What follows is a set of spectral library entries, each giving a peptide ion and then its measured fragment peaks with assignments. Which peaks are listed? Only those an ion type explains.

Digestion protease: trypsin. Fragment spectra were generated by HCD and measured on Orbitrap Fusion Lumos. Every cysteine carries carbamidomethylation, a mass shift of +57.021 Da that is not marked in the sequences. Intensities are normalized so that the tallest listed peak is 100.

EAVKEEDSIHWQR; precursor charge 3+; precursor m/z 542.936
110.072 11 imm H
173.093 6 a2
175.119 5 y1
183.077 3 b2-H2O
201.086 8 b2
300.155 3 b3
303.176 5 y2
313.664 25 y4++
413.720 14 y6++
443.219 7 y10+++
471.238 3 y7++
476.243 7 y11+++
489.257 27 y3
499.919 8 y12+++
535.763 4 y8++
536.933 100 prec-H2O+++
560.773 3 b10-H2O++
569.780 5 b10++
600.275 20 y9++
626.318 25 y4
655.813 6 y10-NH3++
664.326 27 y10++
713.860 8 y11++
783.358 5 b7-H2O
888.385 5 b8
983.472 4 b9-H2O
1001.477 6 b9
Confidence: 0.99

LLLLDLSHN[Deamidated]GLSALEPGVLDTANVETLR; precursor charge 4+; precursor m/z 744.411
155.082 22 PG internal
199.181 64 a2
227.176 59 b2
254.150 30 PGV internal
340.261 23 b3
367.234 12 PGVL internal
389.251 18 y3
482.263 29 PGVLD internal
518.295 40 y4
617.361 17 y5
630.357 15 b12-H2O++
630.860 15 b12-H2O++ iso1
665.867 26 b13-H2O++
674.877 11 b13++
683.869 28 y13-H2O++
684.368 35 y13-NH3++
692.878 69 y13++
731.411 73 y6
795.938 14 b15++
802.448 45 y7
903.491 41 y8
1000.508 10 y9-H2O
1018.520 100 y9
1077.600 12 b10
1113.605 10 y10-H2O
1131.604 54 y10
1190.682 14 b11
1348.744 22 b13
1384.749 13 y13
1461.846 19 b14
1590.880 39 b15
Confidence: 0.90